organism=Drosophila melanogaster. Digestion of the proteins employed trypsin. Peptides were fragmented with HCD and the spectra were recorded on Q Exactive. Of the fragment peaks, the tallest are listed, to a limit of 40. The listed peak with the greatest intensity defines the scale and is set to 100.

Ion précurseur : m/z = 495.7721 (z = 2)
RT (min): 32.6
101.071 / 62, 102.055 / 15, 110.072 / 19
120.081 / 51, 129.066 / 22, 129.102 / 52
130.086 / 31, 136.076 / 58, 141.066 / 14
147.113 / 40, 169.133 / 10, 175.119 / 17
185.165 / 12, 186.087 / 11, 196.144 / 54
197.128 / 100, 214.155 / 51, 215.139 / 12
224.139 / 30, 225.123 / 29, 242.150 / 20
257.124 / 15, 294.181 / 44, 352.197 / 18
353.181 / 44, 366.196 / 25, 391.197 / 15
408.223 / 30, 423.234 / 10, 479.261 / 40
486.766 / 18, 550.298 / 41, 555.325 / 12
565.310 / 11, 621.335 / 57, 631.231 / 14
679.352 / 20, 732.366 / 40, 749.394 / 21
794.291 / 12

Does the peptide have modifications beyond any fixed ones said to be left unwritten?
Modifications to report: none.

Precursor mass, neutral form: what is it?
From (m/z − 1.00728) × 2 we get 989.530 Da.

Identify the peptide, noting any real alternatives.
QLQAAANFK, probability 0.99

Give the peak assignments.
101.07 = a1; 621.34 = y6; 129.10 = y1-18; 214.16 = a2; 120.08 = F immonium; 294.18 = y2; 353.18 = b3-17; 550.30 = y5; 732.37 = y7-17; 147.11 = y1; 479.26 = y4; 130.09 = y1-17; 408.22 = y3; 224.14 = b2-18; 225.12 = b2-17; 749.39 = y7; 679.35 = b7-18; 242.15 = b2; 486.77 = precursor-18^2+; 352.20 = b3-18; 257.12 = int. AAN; 391.20 = y3-17; 186.09 = int. AN; 565.31 = b6-18; 423.23 = b4-18

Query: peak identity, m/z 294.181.
The signal at m/z 294.181 corresponds to y2, namely the last 2 residues (FK), charge 1+.

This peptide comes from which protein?
Casein kinase II subunit beta (CkIIbeta, P08182), residues 200 to 208; number of other genes with the same peptide: 1.

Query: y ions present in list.
y1, y2, y3, y4, y5, y6 and y7.